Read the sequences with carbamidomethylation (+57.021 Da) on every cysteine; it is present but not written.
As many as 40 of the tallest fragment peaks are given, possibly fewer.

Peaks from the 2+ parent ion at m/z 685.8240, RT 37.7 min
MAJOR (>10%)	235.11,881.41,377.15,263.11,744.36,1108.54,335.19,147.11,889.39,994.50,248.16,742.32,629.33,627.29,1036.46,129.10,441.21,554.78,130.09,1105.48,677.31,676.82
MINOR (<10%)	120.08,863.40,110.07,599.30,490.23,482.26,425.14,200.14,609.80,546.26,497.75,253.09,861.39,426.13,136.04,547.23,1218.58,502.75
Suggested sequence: M[+31.9898]VNLHDFFSTK (prob. 0.85); another sequence or form (prob. 0.15)
Modified residues: dioxidation on M1; Chemical formula: C61H91N15O19S; Precursor mass error: -0.1 ppm; Matched intensity: 95%; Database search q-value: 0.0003; Observed mass: 1369.633 Da
Fragment ions:
ion	m/z
imm(H)	110.07
imm(F)	120.08
y1-H2O	129.10
y1-NH3	130.09
a1	136.04
y1	147.11
a2	235.11
y2	248.16
internal HD	253.09
b2	263.11
y3	335.19
b3	377.15
y7²⁺	441.21
y4	482.26
b4	490.23
y8²⁺	497.75
y9-NH3²⁺	546.26
internal HDFF	547.23
y9²⁺	554.78
a5	599.30
b5	627.29
y5	629.33
precursor-H2O²⁺	676.82
precursor-NH3²⁺	677.31
b6	742.32
y6	744.36
a7	861.39
y7-H2O	863.40
y7	881.41
b7	889.39
y8	994.50
b8	1036.46
b9-H2O	1105.48
y9	1108.54

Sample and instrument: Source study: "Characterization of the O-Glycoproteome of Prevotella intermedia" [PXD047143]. The biological source of the sample is Prevotella intermedia ATCC 25611 = DSM 20706. Prevotella intermedia was fractionated into membrane, soluble, detergent-extracted inner membrane and outer membrane vesicle samples to characterise its O-glycoproteome. Some membrane and vesicle samples were partially deglycosylated with trifluoromethanesulfonic acid. Proteins were separated by SDS-PAGE into 12 gel segments, digested and analysed by LC-MS/MS. Conditions of this sample: strain: ATCC 25611. Proteolysis was carried out with trypsin. The measurements were made on Orbitrap Fusion Lumos.